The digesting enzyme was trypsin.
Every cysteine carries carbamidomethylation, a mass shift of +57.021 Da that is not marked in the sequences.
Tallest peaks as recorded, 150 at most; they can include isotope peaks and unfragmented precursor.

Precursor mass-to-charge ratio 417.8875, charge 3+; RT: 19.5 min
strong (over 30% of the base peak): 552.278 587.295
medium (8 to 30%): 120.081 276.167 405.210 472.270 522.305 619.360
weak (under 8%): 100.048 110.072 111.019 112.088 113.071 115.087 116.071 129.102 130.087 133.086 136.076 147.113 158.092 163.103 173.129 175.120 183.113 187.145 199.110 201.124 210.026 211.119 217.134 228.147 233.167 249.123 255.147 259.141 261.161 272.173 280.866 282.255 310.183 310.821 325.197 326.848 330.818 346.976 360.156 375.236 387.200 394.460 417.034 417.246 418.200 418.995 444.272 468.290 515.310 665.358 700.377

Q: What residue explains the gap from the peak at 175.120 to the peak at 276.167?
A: Delta = 101.047; match: threonine (T) (residue mass 101.048).

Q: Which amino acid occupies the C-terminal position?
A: Arginine, i.e. R.

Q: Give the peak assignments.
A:
y1: 175.120
y2: 276.167
y3: 405.210
y4: 552.278
y5: 665.358
b2: 228.147
b3: 325.197
b3++: 163.103
b4: 472.270
b5: 587.295
b6: 700.377
y1-NH3: 158.092
y2-NH3: 259.141
y3-H2O: 387.200
b2-NH3: 211.119
a4: 444.272
internal LF-CO: 233.167
internal LF: 261.161
internal PFD: 360.156
imm R-NH3: 112.088
imm F: 120.081

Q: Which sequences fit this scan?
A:
* RAPFDLFETR [confident]

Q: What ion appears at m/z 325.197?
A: The ion observed at m/z 325.197 is b3. It represents the first 3 residues (RAP), charge 1+.

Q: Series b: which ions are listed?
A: b2, b3, b4, b5 and b6.